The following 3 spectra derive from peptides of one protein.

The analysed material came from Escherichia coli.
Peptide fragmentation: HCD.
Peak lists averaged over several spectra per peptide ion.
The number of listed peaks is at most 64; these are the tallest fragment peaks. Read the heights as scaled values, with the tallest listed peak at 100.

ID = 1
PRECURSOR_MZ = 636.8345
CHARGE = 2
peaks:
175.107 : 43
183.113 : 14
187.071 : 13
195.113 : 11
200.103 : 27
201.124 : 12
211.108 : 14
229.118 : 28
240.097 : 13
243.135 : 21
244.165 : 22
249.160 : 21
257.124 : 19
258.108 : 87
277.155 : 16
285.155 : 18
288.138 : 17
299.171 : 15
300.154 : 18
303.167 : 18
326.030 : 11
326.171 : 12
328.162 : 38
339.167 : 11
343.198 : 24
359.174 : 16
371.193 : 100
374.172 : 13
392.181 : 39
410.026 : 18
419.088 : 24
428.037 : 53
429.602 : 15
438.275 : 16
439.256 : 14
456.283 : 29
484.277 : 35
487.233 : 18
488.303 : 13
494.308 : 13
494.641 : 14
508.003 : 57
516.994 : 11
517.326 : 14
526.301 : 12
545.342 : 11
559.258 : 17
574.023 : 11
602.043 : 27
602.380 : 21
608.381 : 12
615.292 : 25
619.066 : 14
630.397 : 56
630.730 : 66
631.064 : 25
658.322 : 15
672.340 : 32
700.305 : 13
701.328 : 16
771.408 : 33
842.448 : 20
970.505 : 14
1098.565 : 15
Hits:
1. AGELIGMVAQQVG (confident)
Matched peaks: 175.107 -> y2, 240.097 -> b3-H2O, 258.108 -> b3, 285.155 -> y3-H2O, 288.138 -> internal GMV, 299.171 -> internal VAQ, 300.154 -> internal GEL, 303.167 -> y3, 328.162 -> internal AQQ, 343.198 -> a4, 359.174 -> internal GMVA, 371.193 -> b4, 456.283 -> a5, 484.277 -> b5, 672.340 -> b7, 771.408 -> b8, 842.448 -> b9, 970.505 -> b10, 1098.565 -> b11

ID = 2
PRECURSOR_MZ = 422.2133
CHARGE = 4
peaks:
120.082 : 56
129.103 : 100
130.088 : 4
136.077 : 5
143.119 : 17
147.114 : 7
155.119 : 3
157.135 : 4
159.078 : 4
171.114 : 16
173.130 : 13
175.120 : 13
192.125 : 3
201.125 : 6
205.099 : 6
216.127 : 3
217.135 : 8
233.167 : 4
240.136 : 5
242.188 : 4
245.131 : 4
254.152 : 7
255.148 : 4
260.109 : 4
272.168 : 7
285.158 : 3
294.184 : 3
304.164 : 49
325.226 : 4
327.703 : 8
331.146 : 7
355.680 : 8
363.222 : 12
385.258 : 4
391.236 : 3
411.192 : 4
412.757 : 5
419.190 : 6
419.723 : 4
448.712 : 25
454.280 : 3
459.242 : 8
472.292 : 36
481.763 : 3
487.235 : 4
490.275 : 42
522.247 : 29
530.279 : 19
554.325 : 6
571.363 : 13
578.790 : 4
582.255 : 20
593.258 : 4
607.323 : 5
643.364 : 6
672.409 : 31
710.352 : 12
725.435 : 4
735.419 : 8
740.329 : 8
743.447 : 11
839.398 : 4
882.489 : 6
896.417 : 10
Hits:
1. AKGAMALFGEKYDER (confident)
Matched peaks: 120.082 -> b3-H2O++, 136.077 -> Imm-Y, 175.120 -> y1, 240.136 -> b3-NH3, 260.109 -> internal GAM, 304.164 -> y2, 331.146 -> internal GAMA, 355.680 -> y5++, 411.192 -> y6-H2O++, 419.190 -> y3, 448.712 -> y7++, 459.242 -> b5, 522.247 -> y8++, 530.279 -> b6, 578.790 -> y9++, 582.255 -> y4, 643.364 -> b7, 710.352 -> y5, 839.398 -> y6, 896.417 -> y7

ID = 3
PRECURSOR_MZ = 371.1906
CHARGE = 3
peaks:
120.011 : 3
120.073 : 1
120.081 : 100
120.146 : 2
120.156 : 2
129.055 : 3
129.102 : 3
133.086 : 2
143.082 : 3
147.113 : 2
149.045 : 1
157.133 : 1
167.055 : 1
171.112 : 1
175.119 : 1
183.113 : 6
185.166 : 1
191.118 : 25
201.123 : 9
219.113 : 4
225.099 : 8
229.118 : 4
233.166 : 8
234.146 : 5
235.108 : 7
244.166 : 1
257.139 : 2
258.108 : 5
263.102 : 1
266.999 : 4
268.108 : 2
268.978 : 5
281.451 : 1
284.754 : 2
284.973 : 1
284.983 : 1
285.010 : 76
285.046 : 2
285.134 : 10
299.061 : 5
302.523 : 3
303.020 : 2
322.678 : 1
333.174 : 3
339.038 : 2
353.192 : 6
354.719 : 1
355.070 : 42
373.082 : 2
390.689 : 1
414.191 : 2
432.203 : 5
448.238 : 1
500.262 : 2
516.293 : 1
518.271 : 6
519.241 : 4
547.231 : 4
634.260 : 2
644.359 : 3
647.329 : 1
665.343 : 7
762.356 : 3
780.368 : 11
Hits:
1. AFLDFFHSK (confident)
Matched peaks: 120.081 -> Imm-F, 129.102 -> y1-H2O, 147.113 -> y1, 191.118 -> a2, 201.123 -> internal LD-CO, 219.113 -> b2, 225.099 -> internal HS, 229.118 -> internal LD, 234.146 -> y2, 235.108 -> internal DF-CO, 257.139 -> internal FH-CO, 263.102 -> internal DF, 285.134 -> internal FH, 333.174 -> y5++, 353.192 -> y3-H2O, 390.689 -> y6++, 432.203 -> internal FFH, 500.262 -> y4-H2O, 518.271 -> y4, 519.241 -> internal FFHS, 547.231 -> internal DFFH, 647.329 -> y5-H2O, 665.343 -> y5, 762.356 -> y6-H2O, 780.368 -> y6

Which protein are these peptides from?
Alanine--tRNA ligase (alaS, P00957).

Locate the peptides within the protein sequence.
AFLDFFHSK (11-19), AKGAMALFGEKYDER (638-652), AGELIGMVAQQVG (828-840).

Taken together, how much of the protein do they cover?
The covered part amounts to 37 of 876 residues (4%).